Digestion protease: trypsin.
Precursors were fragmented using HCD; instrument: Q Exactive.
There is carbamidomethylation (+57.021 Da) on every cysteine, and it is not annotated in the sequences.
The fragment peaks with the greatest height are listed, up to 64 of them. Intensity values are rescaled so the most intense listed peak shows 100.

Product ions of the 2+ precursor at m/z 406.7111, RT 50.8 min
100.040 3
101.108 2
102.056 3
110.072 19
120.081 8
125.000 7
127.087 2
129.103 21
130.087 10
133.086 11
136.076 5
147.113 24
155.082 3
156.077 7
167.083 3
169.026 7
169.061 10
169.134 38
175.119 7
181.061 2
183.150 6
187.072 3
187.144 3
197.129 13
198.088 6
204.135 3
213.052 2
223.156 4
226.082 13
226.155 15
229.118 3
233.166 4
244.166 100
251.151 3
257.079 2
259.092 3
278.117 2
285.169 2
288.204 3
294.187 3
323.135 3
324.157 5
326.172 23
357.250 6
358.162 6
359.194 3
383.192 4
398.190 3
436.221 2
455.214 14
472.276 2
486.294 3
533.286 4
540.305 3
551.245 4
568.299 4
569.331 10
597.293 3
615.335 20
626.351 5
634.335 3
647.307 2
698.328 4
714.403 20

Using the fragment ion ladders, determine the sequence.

Neutral mass 811.408 Da (precursor m/z 406.7111, 2+).

y ladder, read from the C-terminal end, beginning with water plus a proton (19.018):
y1 147.113: +128.095 = K
y2 244.166: +97.053 = P
y3 359.194: +115.028 = D
y4 472.276: +113.082 = L/I
y5 569.331: +97.055 = P
y6 626.351: +57.020 = G
Between the last y ion and the whole peptide (MH+): 186.06 = a gap, perhaps W, or A + D, or E + G

Reading the b ions from the N-terminus, with a proton (1.007) as the start:
b1 100.040: +99.033 = G with the terminal +42.01
b2 187.072: +87.032 = S

Matched to (+42.01)-GSGPIDPK, 811.408 Da calc. Note that the steps do not separate L from I.

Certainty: very high, 99%
Assignments: 100.040 (b1); 101.108 (K immonium); 129.103 (y1-H2O); 130.087 (y1-NH3); 147.113 (y1); 169.061 (b2-H2O); 187.072 (b2); 226.082 (b3-H2O); 226.155 (y2-H2O); 244.166 (y2); 285.169 (y5 2+); 323.135 (b4-H2O); 326.172 (internal PID); 359.194 (y3); 383.192 (internal GPID); 436.221 (b5-H2O); 472.276 (y4); 551.245 (b6-H2O); 569.331 (y5); 626.351 (y6)